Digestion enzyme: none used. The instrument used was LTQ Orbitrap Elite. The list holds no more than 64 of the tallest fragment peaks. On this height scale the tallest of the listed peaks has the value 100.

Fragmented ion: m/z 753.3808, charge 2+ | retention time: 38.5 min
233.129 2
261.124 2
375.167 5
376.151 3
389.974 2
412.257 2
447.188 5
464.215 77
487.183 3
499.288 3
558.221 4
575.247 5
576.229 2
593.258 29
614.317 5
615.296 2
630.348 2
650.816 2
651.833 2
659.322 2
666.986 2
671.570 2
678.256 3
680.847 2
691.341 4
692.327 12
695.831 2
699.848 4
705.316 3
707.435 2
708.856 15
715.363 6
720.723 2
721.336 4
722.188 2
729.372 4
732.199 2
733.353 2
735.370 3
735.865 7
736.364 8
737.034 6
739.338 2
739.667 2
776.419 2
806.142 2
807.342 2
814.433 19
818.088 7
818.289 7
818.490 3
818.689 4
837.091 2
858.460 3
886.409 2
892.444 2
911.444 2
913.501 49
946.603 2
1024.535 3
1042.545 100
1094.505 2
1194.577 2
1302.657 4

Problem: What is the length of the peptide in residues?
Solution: 14 residues long.

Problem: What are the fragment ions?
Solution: 1042.545 b10; 464.215 y4; 913.501 b9; 593.258 y5; 814.433 b8; 708.856 b13^2; 692.327 y6; 715.363 b7; 614.317 b6; 447.188 y4-NH3; 375.167 internal PYN; 575.247 y5-H2O; 1302.657 b12; 699.848 b13-H2O^2; 499.288 b5; 1024.535 b10-H2O; 233.129 internal PY-CO; 412.257 b4; 892.444 y8; 651.833 b12^2; 1094.505 y10; 261.124 internal PY; 576.229 y5-NH3

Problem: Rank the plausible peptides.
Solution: SPKVSDTVVEPYNA [secure, 99%]

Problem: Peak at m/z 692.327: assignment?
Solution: The m/z 692.327 peak is y6, meaning the last 6 residues (VEPYNA), charge 1+.

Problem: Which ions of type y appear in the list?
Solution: y4, y5, y6, y8 and y10.

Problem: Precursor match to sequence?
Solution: The mass error is +4.1 ppm, as the calculated m/z is 753.3777.

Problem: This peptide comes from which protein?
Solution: Tubulin beta-3 chain (TUBB3, Q13509), residues 172 to 185; the same sequence is also encoded elsewhere (other genes: 9).